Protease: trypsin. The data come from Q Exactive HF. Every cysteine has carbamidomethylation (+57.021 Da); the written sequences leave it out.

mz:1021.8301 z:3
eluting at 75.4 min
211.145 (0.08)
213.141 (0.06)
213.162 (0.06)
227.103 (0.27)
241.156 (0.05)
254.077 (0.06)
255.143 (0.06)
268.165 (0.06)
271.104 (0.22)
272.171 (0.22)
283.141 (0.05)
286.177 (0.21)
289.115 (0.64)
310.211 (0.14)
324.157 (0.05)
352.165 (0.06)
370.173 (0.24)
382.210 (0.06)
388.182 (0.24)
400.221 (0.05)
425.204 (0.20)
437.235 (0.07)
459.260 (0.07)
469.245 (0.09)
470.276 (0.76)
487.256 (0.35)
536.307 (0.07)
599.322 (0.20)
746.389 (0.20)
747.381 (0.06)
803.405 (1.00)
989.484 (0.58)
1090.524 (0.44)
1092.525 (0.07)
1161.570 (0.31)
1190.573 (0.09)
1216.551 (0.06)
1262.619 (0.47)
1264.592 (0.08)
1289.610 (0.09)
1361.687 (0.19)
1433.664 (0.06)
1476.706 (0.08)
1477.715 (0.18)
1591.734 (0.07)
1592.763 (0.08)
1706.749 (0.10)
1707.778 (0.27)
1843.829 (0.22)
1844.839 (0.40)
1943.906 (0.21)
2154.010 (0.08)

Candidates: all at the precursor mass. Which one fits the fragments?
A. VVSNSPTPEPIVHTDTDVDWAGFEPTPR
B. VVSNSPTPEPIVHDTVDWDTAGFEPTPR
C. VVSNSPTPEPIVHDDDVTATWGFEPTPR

Option C. For the b and y ions, the match counts are 10 for A, 12 for B and 17 for C.

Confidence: 0.98
Fragment ions: internal PI (211.145), internal IV (213.162), internal PE (227.103), y2-NH3 (255.143), b3-H2O (268.165), internal SNS-H2O (271.104), y2 (272.171), b3 (286.177), internal SNS (289.115), internal PIV (310.211), internal PEP (324.157), internal VHD (352.165), b4-H2O (382.210), internal VSNS (388.182), b4 (400.221), internal PTPE (425.204), a5 (459.260), b5-H2O (469.245), y4 (470.276), b5 (487.256), internal PEPIV (536.307), y5 (599.322), y6 (746.389), y7 (803.405), y8 (989.484), y9 (1090.524), y10 (1161.570), y11 (1262.619), y12 (1361.687), y13 (1476.706), y14 (1591.734), y15 (1706.749), y16 (1843.829), y16 13C (1844.839)